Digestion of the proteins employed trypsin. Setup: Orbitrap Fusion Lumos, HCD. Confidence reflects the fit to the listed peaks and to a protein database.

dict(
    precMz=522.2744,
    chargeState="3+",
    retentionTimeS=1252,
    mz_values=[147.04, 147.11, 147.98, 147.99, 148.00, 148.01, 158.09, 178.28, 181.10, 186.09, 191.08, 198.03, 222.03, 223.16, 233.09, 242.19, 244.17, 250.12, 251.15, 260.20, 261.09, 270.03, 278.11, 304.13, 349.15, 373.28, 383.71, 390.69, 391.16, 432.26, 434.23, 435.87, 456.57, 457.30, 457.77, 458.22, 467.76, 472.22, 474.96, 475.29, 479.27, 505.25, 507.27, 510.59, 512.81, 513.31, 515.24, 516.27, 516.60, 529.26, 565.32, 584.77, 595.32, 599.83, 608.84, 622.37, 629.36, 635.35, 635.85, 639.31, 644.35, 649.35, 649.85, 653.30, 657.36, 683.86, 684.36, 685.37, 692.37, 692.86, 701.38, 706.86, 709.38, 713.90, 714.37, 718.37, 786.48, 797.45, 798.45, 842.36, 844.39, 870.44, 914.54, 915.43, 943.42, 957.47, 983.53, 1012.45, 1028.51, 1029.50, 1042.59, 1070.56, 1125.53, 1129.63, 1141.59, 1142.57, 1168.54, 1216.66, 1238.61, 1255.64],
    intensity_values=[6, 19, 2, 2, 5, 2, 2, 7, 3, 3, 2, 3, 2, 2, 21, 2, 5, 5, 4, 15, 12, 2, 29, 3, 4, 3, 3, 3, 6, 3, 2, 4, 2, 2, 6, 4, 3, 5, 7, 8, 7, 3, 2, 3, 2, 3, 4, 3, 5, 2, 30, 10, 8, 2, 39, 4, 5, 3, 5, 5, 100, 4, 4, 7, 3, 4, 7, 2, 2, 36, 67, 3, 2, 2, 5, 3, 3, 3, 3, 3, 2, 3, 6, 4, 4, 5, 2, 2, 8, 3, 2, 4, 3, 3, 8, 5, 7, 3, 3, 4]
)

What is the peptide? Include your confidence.
YNASSQQQREIIK
Certainty: very high
Other contenders: n/a

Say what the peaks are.
| m/z | ion |
|---|---|
| 147.11 | y1 |
| 158.09 | int NA-CO |
| 186.09 | int NA |
| 242.19 | y2-H2O |
| 250.12 | a2 |
| 260.20 | y2 |
| 261.09 | b2-NH3 |
| 278.11 | b2 |
| 349.15 | b3 |
| 373.28 | y3 |
| 457.77 | y7++ |
| 472.22 | int SQQQ |
| 516.27 | precursor-H2O+++ |
| 516.60 | precursor-NH3+++ |
| 565.32 | y9++ |
| 599.83 | y10-H2O++ |
| 608.84 | y10++ |
| 635.35 | y11-H2O++ |
| 635.85 | y11-NH3++ |
| 644.35 | y11++ |
| 692.37 | y12-H2O++ |
| 692.86 | y12-NH3++ |
| 701.38 | y12++ |
| 786.48 | y6 |
| 914.54 | y7 |
| 1042.59 | y8 |
| 1129.63 | y9 |
| 1216.66 | y10 |

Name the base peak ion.
m/z 644.35 represents y11++, namely the last 11 residues (ASSQQQREIIK), charge 2+.